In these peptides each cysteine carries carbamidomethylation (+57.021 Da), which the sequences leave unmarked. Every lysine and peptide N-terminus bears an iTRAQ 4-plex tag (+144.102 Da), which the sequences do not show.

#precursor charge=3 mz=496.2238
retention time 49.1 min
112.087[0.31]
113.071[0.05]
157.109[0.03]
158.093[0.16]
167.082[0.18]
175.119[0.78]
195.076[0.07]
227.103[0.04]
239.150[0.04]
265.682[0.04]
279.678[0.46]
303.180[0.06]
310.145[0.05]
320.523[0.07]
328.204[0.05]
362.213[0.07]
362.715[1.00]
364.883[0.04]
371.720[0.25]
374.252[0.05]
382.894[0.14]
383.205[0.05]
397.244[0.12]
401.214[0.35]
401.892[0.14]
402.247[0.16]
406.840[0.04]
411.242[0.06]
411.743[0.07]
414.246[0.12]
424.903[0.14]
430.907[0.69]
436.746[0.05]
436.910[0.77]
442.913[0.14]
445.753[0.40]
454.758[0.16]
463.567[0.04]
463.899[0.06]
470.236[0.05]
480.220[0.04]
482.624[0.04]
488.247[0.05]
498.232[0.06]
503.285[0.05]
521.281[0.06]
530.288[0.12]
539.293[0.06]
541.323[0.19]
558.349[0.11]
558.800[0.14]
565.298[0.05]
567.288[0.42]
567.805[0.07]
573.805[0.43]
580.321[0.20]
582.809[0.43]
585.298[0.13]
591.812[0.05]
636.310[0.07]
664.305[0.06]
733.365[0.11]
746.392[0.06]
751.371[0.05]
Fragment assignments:
112.087 imm(R-NH3)
157.109 y1-H2O+
158.093 y1-NH3+
175.119 y1+
279.678 b4++
303.180 b2+
328.204 b5++
362.715 b6-H3PO4++
374.252 a3+
383.205 y3-H2O+
401.214 y3+
402.247 b3+
411.242 b7-H3PO4++
463.567 p-H3PO4+++
463.899 p-H3PO4+++ isotope
470.236 y4-H3PO4+
541.323 b4-NH3+
558.349 b4+
567.288 y5-H3PO4+
Plausible peptides:
1. SAVRPS(+79.97)PS(+79.97)PER (confidence 0.99)
Modifications: phosphorylation on S6 and phosphorylation on S8
Molecular formula: C53[13C]3H97N18[15N]O24P2
Calculated monoisotopic mass: 1485.6500 Da
Share of listed intensity explained: 41%
Cleavages seen: 6 of 10
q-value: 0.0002
Organism: Mus musculus
Precursor neutral mass: 1485.650 Da

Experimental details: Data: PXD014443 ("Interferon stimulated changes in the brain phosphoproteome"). The sample analysed here came from Mus musculus. The digestion used trypsin. Spectra from Q Exactive.